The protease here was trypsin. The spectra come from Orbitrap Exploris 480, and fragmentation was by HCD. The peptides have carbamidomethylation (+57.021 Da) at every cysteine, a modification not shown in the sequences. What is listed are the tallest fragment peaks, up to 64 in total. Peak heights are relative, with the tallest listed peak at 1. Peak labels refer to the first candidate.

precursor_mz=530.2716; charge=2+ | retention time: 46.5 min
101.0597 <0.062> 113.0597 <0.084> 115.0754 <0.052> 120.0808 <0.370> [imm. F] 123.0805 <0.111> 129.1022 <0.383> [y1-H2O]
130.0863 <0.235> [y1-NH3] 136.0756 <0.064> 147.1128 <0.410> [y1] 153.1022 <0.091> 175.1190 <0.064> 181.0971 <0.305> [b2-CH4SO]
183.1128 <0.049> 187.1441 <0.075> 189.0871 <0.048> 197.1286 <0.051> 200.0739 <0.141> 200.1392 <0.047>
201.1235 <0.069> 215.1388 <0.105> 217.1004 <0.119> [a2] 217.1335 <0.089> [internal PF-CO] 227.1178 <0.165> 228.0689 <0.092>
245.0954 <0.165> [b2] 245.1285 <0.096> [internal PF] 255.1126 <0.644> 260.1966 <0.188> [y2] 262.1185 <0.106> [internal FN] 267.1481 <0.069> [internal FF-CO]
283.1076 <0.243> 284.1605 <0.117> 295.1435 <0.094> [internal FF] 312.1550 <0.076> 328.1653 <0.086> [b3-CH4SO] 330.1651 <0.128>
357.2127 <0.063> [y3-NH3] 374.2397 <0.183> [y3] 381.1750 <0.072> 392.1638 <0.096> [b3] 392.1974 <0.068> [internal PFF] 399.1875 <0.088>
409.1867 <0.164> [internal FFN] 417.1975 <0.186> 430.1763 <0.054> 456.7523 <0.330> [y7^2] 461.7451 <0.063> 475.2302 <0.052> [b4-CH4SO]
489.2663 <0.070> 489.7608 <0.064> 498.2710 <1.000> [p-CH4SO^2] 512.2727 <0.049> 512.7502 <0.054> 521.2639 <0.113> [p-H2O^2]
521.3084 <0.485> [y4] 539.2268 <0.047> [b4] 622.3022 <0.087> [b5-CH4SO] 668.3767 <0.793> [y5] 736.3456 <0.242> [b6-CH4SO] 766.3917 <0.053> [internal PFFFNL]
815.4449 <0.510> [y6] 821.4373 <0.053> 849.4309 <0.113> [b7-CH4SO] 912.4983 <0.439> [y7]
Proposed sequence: M(+15.99)PFFFNLK, probability 99%
Monoisotopic mass: 1058.5259 Da
Matched intensity: 69%
Bonds covered: 7 of 7
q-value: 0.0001
Measured neutral mass: 1058.529 Da
Order taken from the database: none